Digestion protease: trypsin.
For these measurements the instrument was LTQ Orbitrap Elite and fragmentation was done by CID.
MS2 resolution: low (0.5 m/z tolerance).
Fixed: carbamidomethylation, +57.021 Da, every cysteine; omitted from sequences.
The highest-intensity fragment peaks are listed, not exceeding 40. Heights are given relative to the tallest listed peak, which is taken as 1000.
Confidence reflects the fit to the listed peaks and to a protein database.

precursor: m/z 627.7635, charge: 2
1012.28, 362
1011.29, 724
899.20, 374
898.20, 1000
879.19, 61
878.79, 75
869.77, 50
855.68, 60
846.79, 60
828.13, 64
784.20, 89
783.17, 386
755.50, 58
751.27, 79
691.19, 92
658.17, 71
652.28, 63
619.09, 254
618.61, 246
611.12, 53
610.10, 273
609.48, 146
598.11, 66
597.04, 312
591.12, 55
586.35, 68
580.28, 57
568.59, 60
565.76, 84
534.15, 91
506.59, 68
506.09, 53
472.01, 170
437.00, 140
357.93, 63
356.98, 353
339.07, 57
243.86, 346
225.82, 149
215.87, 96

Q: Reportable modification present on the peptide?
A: Nope.

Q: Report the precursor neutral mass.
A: 1253.512 Da, where the mass equals 2 times (m/z − 1.00728).

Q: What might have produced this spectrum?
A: NEIDWCFDR
ID confidence: 99%
Competing matches: none

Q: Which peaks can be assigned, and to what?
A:
mz,ion
437.00,y3
597.04,y4
783.17,y5
898.20,y6
1011.29,y7
506.09,y7++
243.86,b2
356.98,b3
472.01,b4
658.17,b5
225.82,b2-H2O
339.07,b3-H2O
215.87,a2
618.61,parent-H2O++
357.93,b3 M+1
598.11,y4 M+1
784.20,y5 M+1
899.20,y6 M+1
1012.28,y7 M+1

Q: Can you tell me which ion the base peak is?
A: m/z: 898.20 | Ion: y6 | Description: the last 6 residues (DWCFDR), charge 1+

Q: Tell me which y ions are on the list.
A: y3, y4, y5, y6 and y7.